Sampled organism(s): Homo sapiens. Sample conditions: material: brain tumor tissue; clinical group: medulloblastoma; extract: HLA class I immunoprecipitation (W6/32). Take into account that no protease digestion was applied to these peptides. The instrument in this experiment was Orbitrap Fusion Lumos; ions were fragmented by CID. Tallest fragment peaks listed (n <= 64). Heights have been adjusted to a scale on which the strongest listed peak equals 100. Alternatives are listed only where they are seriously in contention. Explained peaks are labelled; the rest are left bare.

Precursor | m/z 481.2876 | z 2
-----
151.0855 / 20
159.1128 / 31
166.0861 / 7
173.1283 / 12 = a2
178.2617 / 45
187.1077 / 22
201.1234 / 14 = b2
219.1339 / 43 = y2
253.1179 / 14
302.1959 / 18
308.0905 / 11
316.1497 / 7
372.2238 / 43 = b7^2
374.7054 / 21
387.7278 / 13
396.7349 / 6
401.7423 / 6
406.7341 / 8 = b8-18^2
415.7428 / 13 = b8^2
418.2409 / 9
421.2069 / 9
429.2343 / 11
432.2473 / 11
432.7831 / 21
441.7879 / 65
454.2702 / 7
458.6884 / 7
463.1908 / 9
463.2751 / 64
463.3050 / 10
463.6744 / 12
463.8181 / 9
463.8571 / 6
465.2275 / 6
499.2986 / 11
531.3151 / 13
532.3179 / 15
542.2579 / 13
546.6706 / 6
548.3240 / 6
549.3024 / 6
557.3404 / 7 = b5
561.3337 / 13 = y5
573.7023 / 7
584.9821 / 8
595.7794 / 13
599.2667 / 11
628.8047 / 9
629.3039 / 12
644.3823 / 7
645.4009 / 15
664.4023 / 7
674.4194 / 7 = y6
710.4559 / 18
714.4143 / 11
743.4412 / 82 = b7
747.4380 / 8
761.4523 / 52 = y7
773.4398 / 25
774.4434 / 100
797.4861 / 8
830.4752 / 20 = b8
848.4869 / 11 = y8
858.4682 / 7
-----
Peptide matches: {"LSSLRSVSL": "99%"}
Modified residues: none | Formula: C41H76N12O14 | Calculated monoisotopic mass: 960.5604 Da | Share of listed intensity explained: 28% | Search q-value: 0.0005 | From protein: Transforming growth factor beta activator LRRC33 (NRROS, Q86YC3) | Species: Homo sapiens | Residues the ladder does not order: S6-V7
Probable co-eluting peptide: SVELVDIGK (2+), giving 187.1077 b2; 316.1497 b3; 429.2343 b4; 432.2473 y4; 531.3151 y5; 773.4398 y7